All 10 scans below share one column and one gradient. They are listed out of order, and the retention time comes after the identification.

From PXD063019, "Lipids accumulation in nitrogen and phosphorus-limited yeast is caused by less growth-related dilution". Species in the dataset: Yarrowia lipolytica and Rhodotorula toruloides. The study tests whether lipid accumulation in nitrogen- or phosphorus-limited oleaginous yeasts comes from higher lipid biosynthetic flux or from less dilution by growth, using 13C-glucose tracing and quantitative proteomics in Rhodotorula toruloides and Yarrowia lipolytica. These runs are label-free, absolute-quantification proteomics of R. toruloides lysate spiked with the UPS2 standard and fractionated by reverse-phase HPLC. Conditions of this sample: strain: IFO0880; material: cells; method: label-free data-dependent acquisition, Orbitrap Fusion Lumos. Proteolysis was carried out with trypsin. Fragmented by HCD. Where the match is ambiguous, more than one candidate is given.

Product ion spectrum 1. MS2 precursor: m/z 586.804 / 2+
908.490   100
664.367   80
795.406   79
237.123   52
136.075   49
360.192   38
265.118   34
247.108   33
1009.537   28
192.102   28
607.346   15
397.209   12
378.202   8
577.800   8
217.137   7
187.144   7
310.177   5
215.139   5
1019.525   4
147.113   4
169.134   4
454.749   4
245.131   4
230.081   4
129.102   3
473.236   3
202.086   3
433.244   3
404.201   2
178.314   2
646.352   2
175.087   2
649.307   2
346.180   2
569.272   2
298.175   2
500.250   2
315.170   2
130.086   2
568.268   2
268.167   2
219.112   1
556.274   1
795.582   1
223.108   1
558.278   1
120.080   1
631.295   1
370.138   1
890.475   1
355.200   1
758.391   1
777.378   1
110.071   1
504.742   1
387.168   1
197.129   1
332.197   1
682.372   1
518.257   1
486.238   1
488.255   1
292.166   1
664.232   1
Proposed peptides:
1. YTLMGPLSYK - very high
Matched peaks:
y(1)-H2O+ 129.102
y(1)-NH3+ 130.086
imm. Y 136.075
y(1)+ 147.113
internal TL-CO 187.144
internal TL-H2O 197.129
internal TL 215.139
internal LM-CO 217.137
a(2)+ 237.123
internal LM 245.131
b(2)-H2O+ 247.108
b(2)+ 265.118
internal GPL 268.167
y(2)-H2O+ 292.166
internal PLS 298.175
y(2)+ 310.177
internal TLM 346.180
internal GPLS 355.200
b(3)-H2O+ 360.192
b(3)+ 378.202
y(3)+ 397.209
y(8)++ 454.749
p-H2O++ 577.800
y(5)+ 607.346
y(6)-H2O+ 646.352
y(6)+ 664.367
b(7)-H2O+ 758.391
y(7)+ 795.406
y(8)-H2O+ 890.475
y(8)+ 908.490
y(9)+ 1009.537
Recorded at 63.0 min

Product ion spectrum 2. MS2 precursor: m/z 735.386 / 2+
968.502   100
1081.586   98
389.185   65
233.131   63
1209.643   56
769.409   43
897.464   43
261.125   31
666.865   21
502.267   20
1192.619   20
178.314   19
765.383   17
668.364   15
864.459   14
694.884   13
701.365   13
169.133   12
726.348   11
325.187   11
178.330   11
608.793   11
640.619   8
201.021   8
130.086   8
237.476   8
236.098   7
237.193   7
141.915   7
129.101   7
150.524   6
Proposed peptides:
1. M[+15.9949]LQLAQTYTASVK - very high
Matched peaks:
y(1)-H2O+ 129.101
y(1)-NH3+ 130.086
a(2)+ 233.131
b(2)+ 261.125
b(3)-CH4SO+ 325.187
b(3)+ 389.185
b(4)+ 502.267
y(6)+ 668.364
b(6)+ 701.365
y(7)+ 769.409
y(8)+ 897.464
y(9)+ 968.502
y(10)+ 1081.586
y(11)-NH3+ 1192.619
y(11)+ 1209.643
Recorded at 49.7 min

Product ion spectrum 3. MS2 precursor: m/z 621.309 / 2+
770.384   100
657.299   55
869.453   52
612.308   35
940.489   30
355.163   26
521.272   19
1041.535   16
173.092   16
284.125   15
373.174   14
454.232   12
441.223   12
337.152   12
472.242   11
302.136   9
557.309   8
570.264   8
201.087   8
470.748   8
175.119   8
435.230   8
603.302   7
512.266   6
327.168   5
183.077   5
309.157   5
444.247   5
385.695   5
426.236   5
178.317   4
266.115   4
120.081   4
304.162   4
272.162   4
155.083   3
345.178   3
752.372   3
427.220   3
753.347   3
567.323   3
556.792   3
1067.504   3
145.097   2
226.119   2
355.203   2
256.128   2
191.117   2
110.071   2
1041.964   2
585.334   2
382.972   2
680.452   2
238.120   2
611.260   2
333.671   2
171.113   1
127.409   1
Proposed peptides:
1. EATAVLSEHER - very high
Matched peaks:
imm. H 110.071
internal AV 171.113
a(2)+ 173.092
y(1)+ 175.119
b(2)-H2O+ 183.077
b(2)+ 201.087
internal TAV 272.162
b(3)-H2O+ 284.125
b(3)+ 302.136
y(2)+ 304.162
a(4)+ 345.178
b(4)-H2O+ 355.163
b(4)+ 373.174
y(6)++ 385.695
y(7)++ 435.230
y(3)+ 441.223
a(5)+ 444.247
b(5)-H2O+ 454.232
y(8)++ 470.748
b(5)+ 472.242
y(9)-H2O++ 512.266
y(9)++ 521.272
y(10)++ 556.792
y(4)+ 570.264
p-H2O++ 612.308
y(5)+ 657.299
y(6)-H2O+ 752.372
y(6)+ 770.384
y(7)+ 869.453
y(8)+ 940.489
y(9)+ 1041.535
b(10)+ 1067.504
Recorded at 24.6 min

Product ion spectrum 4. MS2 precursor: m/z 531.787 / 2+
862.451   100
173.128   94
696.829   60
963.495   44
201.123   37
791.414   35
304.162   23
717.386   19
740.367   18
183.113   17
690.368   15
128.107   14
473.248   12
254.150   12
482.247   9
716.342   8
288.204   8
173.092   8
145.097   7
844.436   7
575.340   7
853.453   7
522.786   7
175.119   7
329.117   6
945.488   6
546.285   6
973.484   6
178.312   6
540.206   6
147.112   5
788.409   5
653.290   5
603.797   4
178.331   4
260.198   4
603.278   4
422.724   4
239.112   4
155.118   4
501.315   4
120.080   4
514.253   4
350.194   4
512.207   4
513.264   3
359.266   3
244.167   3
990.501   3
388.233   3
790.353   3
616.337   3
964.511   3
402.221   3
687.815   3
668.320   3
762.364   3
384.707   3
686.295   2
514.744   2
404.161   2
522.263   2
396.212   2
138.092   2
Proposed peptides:
1. VTATDTDVLK - very high
Matched peaks:
internal TA-CO 145.097
y(1)+ 147.112
internal TA 173.092
a(2)+ 173.128
b(2)-H2O+ 183.113
b(2)+ 201.123
a(3)+ 244.167
b(3)-H2O+ 254.150
y(2)+ 260.198
y(3)+ 359.266
y(7)++ 396.212
y(8)-H2O++ 422.724
y(9)-H2O++ 473.248
y(9)++ 482.247
p-H2O++ 522.786
y(5)+ 575.340
b(7)-H2O+ 686.295
y(6)+ 690.368
y(7)+ 791.414
y(8)-H2O+ 844.436
y(8)+ 862.451
y(9)-H2O+ 945.488
y(9)+ 963.495
Recorded at 35.9 min

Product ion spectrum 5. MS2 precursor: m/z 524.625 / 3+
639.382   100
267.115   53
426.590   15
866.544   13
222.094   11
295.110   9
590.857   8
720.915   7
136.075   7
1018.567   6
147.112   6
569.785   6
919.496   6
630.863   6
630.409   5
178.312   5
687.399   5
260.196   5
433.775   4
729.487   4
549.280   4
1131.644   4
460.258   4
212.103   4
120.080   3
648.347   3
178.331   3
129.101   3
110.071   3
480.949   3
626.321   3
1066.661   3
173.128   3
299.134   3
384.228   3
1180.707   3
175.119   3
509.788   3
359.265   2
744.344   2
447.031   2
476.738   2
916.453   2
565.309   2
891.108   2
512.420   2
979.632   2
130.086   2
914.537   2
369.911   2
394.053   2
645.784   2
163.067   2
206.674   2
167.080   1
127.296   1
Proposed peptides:
1. MYPNSIHVTAVVLK - very high
Matched peaks:
imm. H 110.071
y(1)-H2O+ 129.101
y(1)-NH3+ 130.086
imm. Y 136.075
y(1)+ 147.112
internal PN 212.103
y(2)+ 260.196
a(2)+ 267.115
b(2)+ 295.110
internal PNS 299.134
y(3)+ 359.265
y(12)+++ 426.590
y(8)++ 433.775
internal PNSIH 549.280
y(11)++ 590.857
y(12)-NH3++ 630.863
y(12)++ 639.382
internal PNSIHV 648.347
y(13)++ 720.915
y(7)+ 729.487
y(8)+ 866.544
y(9)+ 979.632
y(10)+ 1066.661
y(11)+ 1180.707
Recorded at 58.7 min

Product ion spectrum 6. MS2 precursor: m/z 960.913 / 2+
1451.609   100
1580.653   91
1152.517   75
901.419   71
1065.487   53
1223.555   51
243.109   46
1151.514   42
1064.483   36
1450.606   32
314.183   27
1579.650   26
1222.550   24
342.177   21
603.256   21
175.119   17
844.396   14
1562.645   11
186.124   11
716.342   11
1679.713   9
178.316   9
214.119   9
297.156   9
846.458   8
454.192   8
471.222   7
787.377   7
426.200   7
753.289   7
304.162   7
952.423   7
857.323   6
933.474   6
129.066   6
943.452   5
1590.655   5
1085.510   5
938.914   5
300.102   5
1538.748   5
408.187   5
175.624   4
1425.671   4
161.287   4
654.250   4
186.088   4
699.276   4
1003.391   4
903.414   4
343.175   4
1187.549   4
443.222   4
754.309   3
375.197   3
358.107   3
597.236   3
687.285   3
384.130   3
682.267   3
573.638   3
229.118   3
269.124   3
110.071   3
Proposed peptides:
1. GANVEC[+125.0477]ASYGGAIC[+125.0477]AER - very high
Matched peaks:
b(2)+ 129.066
y(1)+ 175.119
internal AN 186.088
internal NV-CO 186.124
internal NV 214.119
internal VE 229.118
b(3)+ 243.109
internal C[+125.0477]A 300.102
y(2)+ 304.162
a(4)+ 314.183
b(4)+ 342.177
internal EC[+125.0477] 358.107
y(3)+ 375.197
a(5)+ 443.222
b(5)-NH3+ 454.192
b(5)+ 471.222
y(4)+ 603.256
b(6)+ 699.276
y(5)+ 716.342
b(7)-NH3+ 753.289
y(6)+ 787.377
y(7)+ 844.396
y(8)+ 901.419
b(9)-NH3+ 1003.391
y(9)+ 1064.483
y(10)+ 1151.514
y(11)+ 1222.550
y(12)+ 1450.606
y(13)+ 1579.650
Recorded at 59.6 min

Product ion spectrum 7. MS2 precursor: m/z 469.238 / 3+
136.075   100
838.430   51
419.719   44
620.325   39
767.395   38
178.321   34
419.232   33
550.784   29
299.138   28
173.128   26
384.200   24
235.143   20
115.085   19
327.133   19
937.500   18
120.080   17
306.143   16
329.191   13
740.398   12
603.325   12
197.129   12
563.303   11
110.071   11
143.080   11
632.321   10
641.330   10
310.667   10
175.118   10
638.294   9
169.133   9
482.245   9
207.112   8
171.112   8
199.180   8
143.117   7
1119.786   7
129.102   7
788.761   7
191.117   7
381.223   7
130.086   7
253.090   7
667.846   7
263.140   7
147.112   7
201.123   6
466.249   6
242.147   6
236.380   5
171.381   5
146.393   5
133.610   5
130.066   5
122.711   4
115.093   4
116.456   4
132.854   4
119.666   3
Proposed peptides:
1. AAYYVAFGPHGPR - very high
Matched peaks:
imm. H 110.071
a(2)+ 115.085
imm. F 120.080
imm. Y 136.075
b(2)+ 143.080
internal VA-CO 143.117
internal VA 171.112
y(1)+ 175.118
internal YV-CO 235.143
internal YV 263.140
internal YY-CO 299.138
b(3)+ 306.143
y(6)++ 310.667
internal YY 327.133
y(3)+ 329.191
y(7)++ 384.200
y(8)++ 419.719
y(4)+ 466.249
y(10)++ 550.784
y(5)+ 563.303
y(6)+ 620.325
y(11)++ 632.321
y(7)+ 767.395
y(8)+ 838.430
y(9)+ 937.500
Recorded at 46.8 min

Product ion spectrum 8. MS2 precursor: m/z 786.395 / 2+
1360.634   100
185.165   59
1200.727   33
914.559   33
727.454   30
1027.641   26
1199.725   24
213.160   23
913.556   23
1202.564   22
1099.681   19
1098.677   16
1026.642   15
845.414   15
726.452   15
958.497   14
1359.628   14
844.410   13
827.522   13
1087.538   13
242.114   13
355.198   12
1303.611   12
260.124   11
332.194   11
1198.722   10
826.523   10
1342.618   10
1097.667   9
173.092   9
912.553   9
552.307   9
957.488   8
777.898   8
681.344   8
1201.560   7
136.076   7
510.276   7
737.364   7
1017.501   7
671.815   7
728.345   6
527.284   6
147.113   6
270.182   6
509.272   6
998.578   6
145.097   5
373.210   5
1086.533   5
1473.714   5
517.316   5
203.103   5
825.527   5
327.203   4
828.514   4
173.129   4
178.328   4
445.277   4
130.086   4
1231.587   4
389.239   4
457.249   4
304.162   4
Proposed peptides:
1. VLGTDELYEYLEK - very high
Matched peaks:
y(1)-NH3+ 130.086
imm. Y 136.076
y(1)+ 147.113
a(2)+ 185.165
b(2)+ 213.160
b(3)+ 270.182
y(3)+ 389.239
y(4)+ 552.307
y(5)+ 681.344
y(12)-NH3++ 728.345
y(6)+ 844.410
y(7)+ 957.488
y(8)+ 1086.533
y(9)+ 1201.560
y(11)+ 1359.628
Likely co-fragmented peptide: TASITALSVPIAIANK (2+, m/z 785.46): b(2)+ 173.092, b(3)+ 260.124, y(3)+ 332.194, b(4)+ 373.210, y(4)+ 445.277, y(7)+ 726.452, y(9)+ 912.553
Recorded at 77.7 min

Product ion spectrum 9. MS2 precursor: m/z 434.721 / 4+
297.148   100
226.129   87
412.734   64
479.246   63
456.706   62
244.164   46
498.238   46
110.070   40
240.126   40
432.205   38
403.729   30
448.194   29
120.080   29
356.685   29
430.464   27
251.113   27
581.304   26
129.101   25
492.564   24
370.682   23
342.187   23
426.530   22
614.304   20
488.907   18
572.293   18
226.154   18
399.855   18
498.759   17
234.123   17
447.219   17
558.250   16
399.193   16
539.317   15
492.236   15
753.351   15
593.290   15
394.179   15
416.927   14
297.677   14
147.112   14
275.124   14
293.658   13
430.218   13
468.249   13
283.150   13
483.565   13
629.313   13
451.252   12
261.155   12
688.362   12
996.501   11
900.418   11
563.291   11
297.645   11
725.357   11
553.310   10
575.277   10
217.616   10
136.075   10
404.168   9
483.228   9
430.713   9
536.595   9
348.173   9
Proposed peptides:
1. RQGHNFGDERPPTPK - very high
Matched peaks:
imm. H 110.070
imm. F 120.080
y(1)-H2O+ 129.101
y(1)+ 147.112
y(2)-H2O+ 226.154
b(4)++ 240.126
y(2)+ 244.164
y(5)-H2O++ 261.155
b(5)++ 297.148
b(3)+ 342.187
b(6)++ 370.682
b(7)++ 399.193
b(10)+++ 399.855
y(7)-H2O++ 403.729
y(7)++ 412.734
p-H2O++++ 430.218
p-NH3++++ 430.464
p-NH3++++ M+1 430.713
b(11)+++ 432.205
b(8)-NH3++ 448.194
a(4)+ 451.252
b(8)++ 456.706
b(4)+ 479.246
b(13)+++ 498.238
y(9)++ 498.759
y(5)+ 539.317
y(10)-H2O++ 563.291
y(10)++ 572.293
b(5)-H2O+ 575.277
b(5)+ 593.290
y(11)++ 629.313
y(9)+ 996.501
Recorded at 19.7 min

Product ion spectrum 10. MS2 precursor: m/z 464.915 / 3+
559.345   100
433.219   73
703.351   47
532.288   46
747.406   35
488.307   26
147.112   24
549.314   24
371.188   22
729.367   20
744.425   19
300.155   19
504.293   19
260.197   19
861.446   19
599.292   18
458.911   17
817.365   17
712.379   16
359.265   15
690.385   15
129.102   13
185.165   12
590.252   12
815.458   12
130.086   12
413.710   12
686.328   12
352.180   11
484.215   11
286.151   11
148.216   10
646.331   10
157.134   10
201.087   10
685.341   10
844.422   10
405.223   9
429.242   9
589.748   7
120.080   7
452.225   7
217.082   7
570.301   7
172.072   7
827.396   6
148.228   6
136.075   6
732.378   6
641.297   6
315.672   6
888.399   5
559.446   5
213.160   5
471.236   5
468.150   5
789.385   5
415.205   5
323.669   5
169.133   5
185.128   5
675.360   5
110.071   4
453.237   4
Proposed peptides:
1. REFVNGMAEVIK - very high
Matched peaks:
imm. F 120.080
y(1)-H2O+ 129.102
y(1)-NH3+ 130.086
y(1)+ 147.112
internal NG 172.072
internal VI-CO 185.165
internal AE 201.087
internal VI 213.160
y(2)+ 260.197
b(2)+ 286.151
internal AEV 300.155
b(5)++ 323.669
b(6)++ 352.180
y(3)+ 359.265
a(3)+ 405.223
b(3)-H2O+ 415.205
b(3)+ 433.219
p-H2O+++ 458.911
y(4)+ 488.307
a(4)+ 504.293
b(4)+ 532.288
y(5)+ 559.345
b(5)+ 646.331
a(6)+ 675.360
b(6)-H2O+ 685.341
b(6)-NH3+ 686.328
y(6)+ 690.385
b(6)+ 703.351
y(7)+ 747.406
b(7)-NH3+ 817.365
y(8)-NH3+ 844.422
y(8)+ 861.446
b(8)-NH3+ 888.399
Recorded at 49.5 min